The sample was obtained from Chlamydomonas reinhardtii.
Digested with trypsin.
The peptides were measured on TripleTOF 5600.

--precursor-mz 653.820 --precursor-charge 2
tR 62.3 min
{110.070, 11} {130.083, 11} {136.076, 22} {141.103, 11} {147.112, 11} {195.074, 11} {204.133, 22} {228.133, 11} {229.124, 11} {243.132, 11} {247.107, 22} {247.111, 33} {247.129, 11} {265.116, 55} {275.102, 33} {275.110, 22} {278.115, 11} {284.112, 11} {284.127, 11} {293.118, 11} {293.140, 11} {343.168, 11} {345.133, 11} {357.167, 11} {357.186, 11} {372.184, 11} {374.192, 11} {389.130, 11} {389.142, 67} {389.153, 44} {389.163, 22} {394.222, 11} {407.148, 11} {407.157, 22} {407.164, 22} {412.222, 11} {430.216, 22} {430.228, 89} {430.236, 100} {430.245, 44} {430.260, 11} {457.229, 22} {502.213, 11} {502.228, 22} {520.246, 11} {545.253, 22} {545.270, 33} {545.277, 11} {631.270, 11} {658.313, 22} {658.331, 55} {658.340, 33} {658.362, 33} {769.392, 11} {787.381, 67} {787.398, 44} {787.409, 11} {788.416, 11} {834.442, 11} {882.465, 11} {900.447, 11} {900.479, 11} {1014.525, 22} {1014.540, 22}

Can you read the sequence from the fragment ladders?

Precursor m/z = 653.820, charge = 2+, neutral mass = 1305.625 Da.

y ladder, starting at 19.018 for water plus a proton, read from the C-terminus:
y1 147.112: +128.094 = K
y2 204.133: +57.021 = G
y4 430.228: +226.095 = maybe E + P; order not shown
y5 545.253: +115.025 = D
y6 658.340: +113.087 = L/I
y7 787.381: +129.041 = E
y8 900.479: +113.098 = L/I
y9 1014.525: +114.046 = N
Subtracting the last y ion from MH+: 292.11 = maybe E + Y; order not shown

Start at 1.007 (a proton) and follow the b series from the N-terminus:
b2 293.118: +292.111 = maybe E + Y; order not shown
b3 407.157: +114.039 = N
b4 520.246: +113.089 = L/I

Combined: [292.111]NLELD[226.095]GK. These steps give only the mass of each gap. Any L could be I.

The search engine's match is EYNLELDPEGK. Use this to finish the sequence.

EY weighs 292.106, for the gap of 292.111.
PE weighs 226.095, for the gap of 226.095.
Calculated mass 1305.609 Da; observed 1305.625 Da.

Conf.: 0.99
Annotation: imm Y at 136.076; y1 at 147.112; y2 at 204.133; a2 at 265.116; b2-H2O at 275.102; b2 at 293.118; b3-H2O at 389.142; b3 at 407.157; y4-H2O at 412.222; y4 at 430.228; b4-H2O at 502.228; b4 at 520.246; y5 at 545.253; b5-H2O at 631.270; y6 at 658.340; y7 at 787.381; y8-H2O at 882.465; y8 at 900.479; y9 at 1014.525